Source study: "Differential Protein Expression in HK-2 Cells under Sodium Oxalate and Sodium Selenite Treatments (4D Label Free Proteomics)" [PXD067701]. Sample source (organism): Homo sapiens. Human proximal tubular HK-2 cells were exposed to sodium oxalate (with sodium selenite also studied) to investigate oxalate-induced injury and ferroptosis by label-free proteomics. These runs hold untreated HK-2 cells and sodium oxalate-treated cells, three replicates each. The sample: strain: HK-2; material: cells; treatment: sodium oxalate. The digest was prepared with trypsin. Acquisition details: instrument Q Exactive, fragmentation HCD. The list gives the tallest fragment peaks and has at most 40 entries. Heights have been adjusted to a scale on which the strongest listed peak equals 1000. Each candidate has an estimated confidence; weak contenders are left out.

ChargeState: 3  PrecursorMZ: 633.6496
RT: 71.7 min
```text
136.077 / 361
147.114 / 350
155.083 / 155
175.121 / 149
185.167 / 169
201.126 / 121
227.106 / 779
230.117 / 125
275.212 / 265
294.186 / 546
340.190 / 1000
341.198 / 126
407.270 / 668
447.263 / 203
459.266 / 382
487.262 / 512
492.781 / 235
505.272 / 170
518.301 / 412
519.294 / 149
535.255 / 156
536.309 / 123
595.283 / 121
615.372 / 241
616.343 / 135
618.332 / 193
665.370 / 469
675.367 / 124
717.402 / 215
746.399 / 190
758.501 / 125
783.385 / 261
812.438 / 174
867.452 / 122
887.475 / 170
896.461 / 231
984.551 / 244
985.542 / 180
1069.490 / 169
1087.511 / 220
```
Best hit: FPLHFDENSFFAGDKK - fairly high
Elemental formula: C90H123N21O25 | Calculated mass: 1897.8999 Da | Mass error: +14.2 ppm | Explained intensity: 19% | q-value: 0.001 | Protein: ERO1-like protein alpha (ERO1A, Q96HE7) | Precursor neutral mass: 1897.927 Da
Annotation: 665.370 [y6], 518.301 [y5], 147.114 [y1], 275.212 [y2], 447.263 [y4], 812.438 [y7], 1069.490 [b9-H2O]